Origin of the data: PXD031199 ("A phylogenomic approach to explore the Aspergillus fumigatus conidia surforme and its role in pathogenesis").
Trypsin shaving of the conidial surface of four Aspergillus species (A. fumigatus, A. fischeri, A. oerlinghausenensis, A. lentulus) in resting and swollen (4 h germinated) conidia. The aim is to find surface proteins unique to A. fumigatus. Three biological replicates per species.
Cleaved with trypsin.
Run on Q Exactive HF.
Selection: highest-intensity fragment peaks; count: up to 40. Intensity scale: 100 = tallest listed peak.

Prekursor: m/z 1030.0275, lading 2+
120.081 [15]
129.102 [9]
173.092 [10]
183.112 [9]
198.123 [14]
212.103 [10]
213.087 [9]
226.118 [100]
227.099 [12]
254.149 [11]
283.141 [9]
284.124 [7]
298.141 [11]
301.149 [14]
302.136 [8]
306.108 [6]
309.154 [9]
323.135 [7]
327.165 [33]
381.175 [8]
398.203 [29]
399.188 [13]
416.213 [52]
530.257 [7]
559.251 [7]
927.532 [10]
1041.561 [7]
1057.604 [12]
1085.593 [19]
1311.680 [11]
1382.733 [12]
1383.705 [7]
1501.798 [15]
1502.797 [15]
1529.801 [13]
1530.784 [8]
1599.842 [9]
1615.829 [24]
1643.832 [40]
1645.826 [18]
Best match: VTAEGLTVRGTPEAFNPQTA
Probability correct: 0.90
Modified residues: none
Calculated monoisotopic mass: 2058.0382 Da
Mass error: +1.1 ppm
Ion assignments: 120.081 = imm(F), 173.092 = y2-18, 183.112 = b2-18, 198.123 = internal PQ-28, 212.103 = internal NP, 226.118 = internal PQ, 254.149 = b3-18, 298.141 = internal PEA, 301.149 = y3-18, 302.136 = y3-17, 309.154 = internal PQT-18, 327.165 = internal PQT, 398.203 = y4-18, 399.188 = y4-17, 416.213 = y4, 530.257 = y5, 559.251 = internal PEAFN, 927.532 = b9, 1057.604 = a11, 1085.593 = b11, 1311.680 = b13, 1382.733 = b14, 1501.798 = a15, 1502.797 = a15 isotope, 1529.801 = b15, 1643.832 = b16